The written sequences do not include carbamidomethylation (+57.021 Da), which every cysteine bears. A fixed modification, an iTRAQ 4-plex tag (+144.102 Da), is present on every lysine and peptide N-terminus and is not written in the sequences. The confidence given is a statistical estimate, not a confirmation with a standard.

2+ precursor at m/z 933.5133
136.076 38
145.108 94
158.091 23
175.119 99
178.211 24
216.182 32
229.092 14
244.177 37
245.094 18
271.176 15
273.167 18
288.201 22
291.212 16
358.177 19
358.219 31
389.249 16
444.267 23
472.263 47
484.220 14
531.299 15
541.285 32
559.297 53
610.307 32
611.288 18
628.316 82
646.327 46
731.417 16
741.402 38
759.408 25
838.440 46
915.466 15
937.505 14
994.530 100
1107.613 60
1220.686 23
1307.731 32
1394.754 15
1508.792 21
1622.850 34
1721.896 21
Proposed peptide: VNNSSLIGVGYTQTLR
Posterior probability: 0.99
Not ruled out: none close
Mods: only the fixed ones | Error: -0.4 ppm | Backbone bonds with an ion: 12 of 15 | Taxon: Mus musculus | Neutral mass: 1865.012 Da | Residues the ladder does not order: G10-Q13
Labelled peaks:
- 136.076: immonium Y
- 145.108: tag ion
- 158.091: y1-17
- 175.119: y1
- 216.182: a1
- 229.092: internal-NN
- 244.177: b1
- 271.176: y2-17
- 288.201: y2
- 358.219: b2
- 389.249: y3
- 444.267: a3
- 472.263: b3
- 531.299: a4
- 541.285: b4-18
- 559.297: b4
- 628.316: b5-18
- 646.327: b5
- 731.417: a6
- 741.402: b6-18
- 759.408: b6
- 838.440: y7
- 937.505: y8
- 994.530: y9
- 1107.613: y10
- 1220.686: y11
- 1307.731: y12
- 1394.754: y13
- 1508.792: y14
- 1622.850: y15

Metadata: Organism(s): Mus musculus. Recorded for this sample: material: sperm; itraq mix: Cmtm4 knockout and wild type. Cleavage enzyme: trypsin. Acquisition instrument: Q Exactive.